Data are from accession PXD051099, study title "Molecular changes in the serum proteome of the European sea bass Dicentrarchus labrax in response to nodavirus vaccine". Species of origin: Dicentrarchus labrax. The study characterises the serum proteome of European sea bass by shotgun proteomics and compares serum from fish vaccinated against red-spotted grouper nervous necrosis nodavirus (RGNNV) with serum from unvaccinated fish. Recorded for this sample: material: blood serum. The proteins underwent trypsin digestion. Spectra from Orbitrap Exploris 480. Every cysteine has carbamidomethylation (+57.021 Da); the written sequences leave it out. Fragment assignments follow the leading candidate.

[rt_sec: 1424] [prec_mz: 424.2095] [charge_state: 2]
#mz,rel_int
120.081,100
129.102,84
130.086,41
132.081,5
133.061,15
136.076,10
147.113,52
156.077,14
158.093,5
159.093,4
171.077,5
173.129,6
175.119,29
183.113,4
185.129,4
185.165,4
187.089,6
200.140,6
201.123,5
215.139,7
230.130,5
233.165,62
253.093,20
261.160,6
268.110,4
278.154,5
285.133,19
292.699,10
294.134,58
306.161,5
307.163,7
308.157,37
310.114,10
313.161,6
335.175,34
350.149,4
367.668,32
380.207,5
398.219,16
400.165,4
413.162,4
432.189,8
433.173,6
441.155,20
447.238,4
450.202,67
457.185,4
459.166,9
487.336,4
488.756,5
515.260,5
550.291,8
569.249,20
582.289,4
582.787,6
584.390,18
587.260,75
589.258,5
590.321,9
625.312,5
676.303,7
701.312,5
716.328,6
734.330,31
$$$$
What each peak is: imm. F = 120.081; y1-H2O = 129.102; y5 = 587.260; y4 = 450.202; a2 = 233.165; y5^2+ = 294.134; y1 = 147.113; y1-NH3 = 130.086; y3 = 335.175; y6^2+ = 367.668; y6 = 734.330; HN[+0.9840] internal = 253.093; HN[+0.9840]GM internal = 441.155; FH internal = 285.133; b3 = 398.219; HN[+0.9840]G internal = 310.114; y4-H2O = 432.189; b2 = 261.160; y4-NH3 = 433.173; b6 = 701.312; y2 = 278.154; b3-H2O = 380.207; FHN[+0.9840]G internal = 457.185; FHN[+0.9840] internal = 400.165
Assignment: LFHN[+0.9840]GMK (prob. 0.99)
Calculated monoisotopic mass: 846.4058 Da; Backbone bonds with an ion: 6 of 6; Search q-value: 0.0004